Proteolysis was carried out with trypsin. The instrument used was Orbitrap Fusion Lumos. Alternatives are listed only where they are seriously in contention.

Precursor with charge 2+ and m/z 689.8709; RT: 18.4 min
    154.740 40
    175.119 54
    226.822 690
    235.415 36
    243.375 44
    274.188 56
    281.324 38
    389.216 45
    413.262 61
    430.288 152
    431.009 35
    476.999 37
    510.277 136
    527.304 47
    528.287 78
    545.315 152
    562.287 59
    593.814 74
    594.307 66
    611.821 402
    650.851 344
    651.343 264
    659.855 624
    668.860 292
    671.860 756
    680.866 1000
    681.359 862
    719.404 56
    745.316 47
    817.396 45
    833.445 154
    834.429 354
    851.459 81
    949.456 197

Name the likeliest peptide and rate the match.
[TMTpro]-REEDDRVR
Est. probability: 99%

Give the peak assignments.
precursor-H2O++ (680.866), precursor-NH3++ (681.359), b4 (834.429), b5 (949.456), y4 (545.315), y3 (430.288), y4-NH3 (528.287), b7-H2O++ (593.814), b7-NH3++ (594.307), y3-NH3 (413.262), b3 (719.404), y2 (274.188), y1 (175.119), y4-H2O (527.304), b4-NH3 (817.396)

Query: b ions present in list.
b3, b4 and b5.